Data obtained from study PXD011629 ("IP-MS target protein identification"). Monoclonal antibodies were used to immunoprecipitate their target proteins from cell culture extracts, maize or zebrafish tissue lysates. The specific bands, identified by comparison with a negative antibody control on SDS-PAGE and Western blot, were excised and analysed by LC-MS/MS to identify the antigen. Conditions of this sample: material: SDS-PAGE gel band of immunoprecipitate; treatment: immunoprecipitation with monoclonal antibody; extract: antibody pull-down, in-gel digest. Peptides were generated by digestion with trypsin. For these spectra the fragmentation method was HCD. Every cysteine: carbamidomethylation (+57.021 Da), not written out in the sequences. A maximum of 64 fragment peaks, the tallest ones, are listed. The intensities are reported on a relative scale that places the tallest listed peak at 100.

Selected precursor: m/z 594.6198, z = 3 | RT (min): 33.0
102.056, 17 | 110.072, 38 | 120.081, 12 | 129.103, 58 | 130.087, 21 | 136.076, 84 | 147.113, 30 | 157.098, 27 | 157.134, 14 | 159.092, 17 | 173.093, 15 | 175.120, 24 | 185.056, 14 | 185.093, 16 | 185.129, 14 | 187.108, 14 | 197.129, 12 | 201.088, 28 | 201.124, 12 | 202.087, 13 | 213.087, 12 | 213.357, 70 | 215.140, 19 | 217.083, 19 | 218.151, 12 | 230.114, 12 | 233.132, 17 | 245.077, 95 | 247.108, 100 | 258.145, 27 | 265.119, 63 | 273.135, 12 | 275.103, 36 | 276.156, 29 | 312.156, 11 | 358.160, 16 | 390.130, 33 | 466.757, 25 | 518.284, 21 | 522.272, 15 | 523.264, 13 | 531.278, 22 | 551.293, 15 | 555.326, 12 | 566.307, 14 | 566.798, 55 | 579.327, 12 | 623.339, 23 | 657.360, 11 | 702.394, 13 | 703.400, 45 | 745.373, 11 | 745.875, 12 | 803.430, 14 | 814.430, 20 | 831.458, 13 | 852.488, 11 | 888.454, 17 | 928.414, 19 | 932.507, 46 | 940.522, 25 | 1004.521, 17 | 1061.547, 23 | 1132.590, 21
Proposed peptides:
1. EYDELAETQGKLEEK - 0.99
Calculated monoisotopic mass: 1780.8367 Da; Precursor error: +0.5 ppm; Bond coverage: 10 of 14; From protein: Lysine-specific histone demethylase 1A (KDM1A, O60341); Position in protein: 493-507; Taxon: Homo sapiens; Order not shown by the fragments: E1-Y2, D3-E4, G10-K11, L12-E13
Ions assigned: 147.113 -> y(1)+; 276.156 -> y(2)+; 518.284 -> y(4)+; 703.400 -> y(6)+; 831.458 -> y(7)+; 932.507 -> y(8)+; 466.757 -> y(8)++; 1061.547 -> y(9)+; 531.278 -> y(9)++; 1132.590 -> y(10)+; 566.798 -> y(10)++; 623.339 -> y(11)++; 745.373 -> y(13)++; 129.103 -> y(1)-H2O+; 130.087 -> y(1)-NH3+; 258.145 -> y(2)-H2O+; 814.430 -> y(7)-NH3+; 522.272 -> y(9)-H2O++; 275.103 -> b(2)-H2O+; 390.130 -> b(3)-H2O+; 102.056 -> a(1)+; 265.119 -> a(2)+; 157.134 -> int(LA-CO); 173.093 -> int(AE-CO); 185.129 -> int(LA); 201.088 -> int(AE); 217.083 -> int(DE-CO); 230.114 -> int(TQ); 245.077 -> int(DE); 358.160 -> int(DEL); 136.076 -> imm. Y; 745.875 -> y(13)++ 13C